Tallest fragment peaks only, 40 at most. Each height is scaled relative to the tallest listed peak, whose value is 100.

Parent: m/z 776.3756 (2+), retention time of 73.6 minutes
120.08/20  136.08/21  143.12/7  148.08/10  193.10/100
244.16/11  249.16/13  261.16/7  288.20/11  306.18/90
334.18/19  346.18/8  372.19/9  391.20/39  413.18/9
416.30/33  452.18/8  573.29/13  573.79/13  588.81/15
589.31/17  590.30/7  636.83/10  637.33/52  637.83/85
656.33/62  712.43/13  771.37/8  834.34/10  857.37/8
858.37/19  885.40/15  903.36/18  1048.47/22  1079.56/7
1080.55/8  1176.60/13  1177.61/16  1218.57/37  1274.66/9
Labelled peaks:
m/z 244.16: y2 +PK
m/z 656.33: y6
m/z 771.37: y7 +D
m/z 885.40: y8 +N
m/z 1048.47: y9 +Y
m/z 1218.57: y11 +GL
m/z 334.18: b2 +[+57.0215]-YL
m/z 391.20: b3 +G
m/z 193.10: a1
m/z 306.18: a2
m/z 413.18: internal-PNSN
m/z 136.08: imm Y
Proposed sequence: [+57.0215]-YLGLYNDPNSNPK
Probability: 65%
Next best: something else - 35%

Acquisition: Organism of origin: Mus musculus. Sample details: genotype: wild type. The protease here was trypsin. Recorded with HCD fragmentation (instrument: Q Exactive Plus).